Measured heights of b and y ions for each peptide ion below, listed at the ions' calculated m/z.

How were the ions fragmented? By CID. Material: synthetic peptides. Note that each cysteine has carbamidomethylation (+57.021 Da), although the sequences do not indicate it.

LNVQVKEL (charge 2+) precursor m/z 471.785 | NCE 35
peak_mz=829.478 abundance=12 ann=y7
peak_mz=811.467 abundance=40 ann=b7
peak_mz=715.435 abundance=75 ann=y6
peak_mz=682.425 abundance=21 ann=b6
peak_mz=616.366 abundance=46 ann=y5
peak_mz=554.330 abundance=26 ann=b5
peak_mz=488.308 abundance=31 ann=y4
peak_mz=455.261 abundance=38 ann=b4
peak_mz=415.243 abundance=45 ann=y7^2
peak_mz=406.237 abundance=100 ann=b7^2
peak_mz=389.239 abundance=38 ann=y3
peak_mz=358.221 abundance=17 ann=y6^2
peak_mz=341.716 abundance=15 ann=b6^2
peak_mz=327.203 abundance=22 ann=b3
peak_mz=261.145 abundance=12 ann=y2
peak_mz=228.134 abundance=65 ann=b2

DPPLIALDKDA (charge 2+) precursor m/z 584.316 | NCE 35
peak_mz=1078.578 abundance=7 ann=b10
peak_mz=1052.599 abundance=3 ann=y10
peak_mz=963.551 abundance=35 ann=b9
peak_mz=955.546 abundance=60 ann=y9
peak_mz=858.493 abundance=11 ann=y8
peak_mz=835.456 abundance=18 ann=b8
peak_mz=745.409 abundance=38 ann=y7
peak_mz=720.429 abundance=32 ann=b7
peak_mz=632.325 abundance=62 ann=y6
peak_mz=607.345 abundance=26 ann=b6
peak_mz=561.288 abundance=63 ann=y5
peak_mz=539.793 abundance=100 ann=b10^2
peak_mz=536.308 abundance=40 ann=b5
peak_mz=526.803 abundance=42 ann=y10^2
peak_mz=482.279 abundance=8 ann=b9^2
peak_mz=478.277 abundance=67 ann=y9^2
peak_mz=448.204 abundance=22 ann=y4
peak_mz=423.224 abundance=29 ann=b4
peak_mz=333.177 abundance=8 ann=y3
peak_mz=310.140 abundance=9 ann=b3
peak_mz=213.087 abundance=10 ann=b2
peak_mz=205.082 abundance=10 ann=y2

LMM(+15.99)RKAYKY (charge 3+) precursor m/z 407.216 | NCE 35
peak_mz=910.464 abundance=3 ann=b7
peak_mz=747.400 abundance=3 ann=b6
peak_mz=553.778 abundance=99 ann=y8^2
peak_mz=544.277 abundance=9 ann=y4
peak_mz=519.783 abundance=100 ann=b8^2
peak_mz=488.258 abundance=96 ann=y7^2
peak_mz=473.239 abundance=6 ann=y3
peak_mz=455.736 abundance=4 ann=b7^2
peak_mz=414.740 abundance=1 ann=y6^2
peak_mz=392.167 abundance=19 ann=b3
peak_mz=374.204 abundance=10 ann=b6^2
peak_mz=338.685 abundance=6 ann=b5^2
peak_mz=310.176 abundance=4 ann=y2
peak_mz=245.132 abundance=9 ann=b2
peak_mz=182.081 abundance=16 ann=y1

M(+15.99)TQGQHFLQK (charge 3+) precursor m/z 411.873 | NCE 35
peak_mz=544.253 abundance=100 ann=b9^2
peak_mz=535.324 abundance=50 ann=y4
peak_mz=493.264 abundance=100 ann=y8^2
peak_mz=429.235 abundance=75 ann=y7^2
peak_mz=400.724 abundance=25 ann=y6^2
peak_mz=388.255 abundance=12 ann=y3
peak_mz=377.149 abundance=12 ann=b3
peak_mz=336.695 abundance=38 ann=y5^2
peak_mz=249.090 abundance=25 ann=b2

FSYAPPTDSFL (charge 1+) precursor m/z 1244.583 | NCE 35
peak_mz=1113.489 abundance=11 ann=b10
peak_mz=1010.483 abundance=2 ann=y9
peak_mz=966.420 abundance=4 ann=b9
peak_mz=879.388 abundance=5 ann=b8
peak_mz=847.420 abundance=9 ann=y8
peak_mz=776.383 abundance=100 ann=y7
peak_mz=764.361 abundance=1 ann=b7
peak_mz=679.330 abundance=3 ann=y6
peak_mz=663.314 abundance=2 ann=b6

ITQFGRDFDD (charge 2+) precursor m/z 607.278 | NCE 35
peak_mz=1100.464 abundance=10 ann=y9
peak_mz=1080.511 abundance=4 ann=b9
peak_mz=999.417 abundance=34 ann=y8
peak_mz=965.484 abundance=23 ann=b8
peak_mz=871.358 abundance=60 ann=y7
peak_mz=818.416 abundance=10 ann=b7
peak_mz=724.290 abundance=44 ann=y6
peak_mz=703.389 abundance=16 ann=b6
peak_mz=667.268 abundance=7 ann=y5
peak_mz=550.736 abundance=20 ann=y9^2
peak_mz=547.287 abundance=4 ann=b5
peak_mz=540.759 abundance=100 ann=b9^2
peak_mz=511.167 abundance=8 ann=y4
peak_mz=500.212 abundance=55 ann=y8^2
peak_mz=490.266 abundance=14 ann=b4
peak_mz=483.246 abundance=3 ann=b8^2
peak_mz=436.183 abundance=1 ann=y7^2
peak_mz=409.711 abundance=1 ann=b7^2
peak_mz=396.140 abundance=4 ann=y3
peak_mz=343.198 abundance=8 ann=b3
peak_mz=249.072 abundance=11 ann=y2
peak_mz=215.139 abundance=10 ann=b2

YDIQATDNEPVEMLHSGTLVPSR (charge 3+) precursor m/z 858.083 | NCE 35
peak_mz=1522.805 abundance=2 ann=y14
peak_mz=1326.683 abundance=2 ann=y12
peak_mz=1246.559 abundance=1 ann=b11
peak_mz=1205.089 abundance=2 ann=y22^2
peak_mz=1199.565 abundance=2 ann=b22^2
peak_mz=1197.641 abundance=2 ann=y11
peak_mz=1147.490 abundance=5 ann=b10
peak_mz=1107.523 abundance=3 ann=b20^2
peak_mz=1091.034 abundance=26 ann=y20^2
peak_mz=1066.600 abundance=2 ann=y10
peak_mz=1057.989 abundance=2 ann=b19^2
peak_mz=1050.438 abundance=6 ann=b9
peak_mz=1027.005 abundance=100 ann=y19^2
peak_mz=991.486 abundance=97 ann=y18^2
peak_mz=953.516 abundance=5 ann=y9
peak_mz=950.923 abundance=2 ann=b17^2
peak_mz=940.962 abundance=41 ann=y17^2
peak_mz=922.412 abundance=3 ann=b16^2
peak_mz=921.395 abundance=3 ann=b8
peak_mz=883.449 abundance=21 ann=y16^2
peak_mz=878.896 abundance=1 ann=b15^2
peak_mz=826.427 abundance=17 ann=y15^2
peak_mz=816.457 abundance=7 ann=y8
peak_mz=807.352 abundance=5 ann=b7
peak_mz=761.906 abundance=19 ann=y14^2
peak_mz=729.425 abundance=9 ann=y7
peak_mz=713.380 abundance=2 ann=y13^2
peak_mz=692.325 abundance=5 ann=b6
peak_mz=672.404 abundance=2 ann=y6
peak_mz=663.845 abundance=6 ann=y12^2
peak_mz=599.324 abundance=5 ann=y11^2
peak_mz=591.277 abundance=11 ann=b5
peak_mz=571.356 abundance=2 ann=y5
peak_mz=533.804 abundance=1 ann=y10^2
peak_mz=520.240 abundance=7 ann=b4
peak_mz=477.262 abundance=3 ann=y9^2
peak_mz=458.272 abundance=4 ann=y4
peak_mz=392.182 abundance=4 ann=b3
peak_mz=359.204 abundance=9 ann=y3
peak_mz=279.098 abundance=3 ann=b2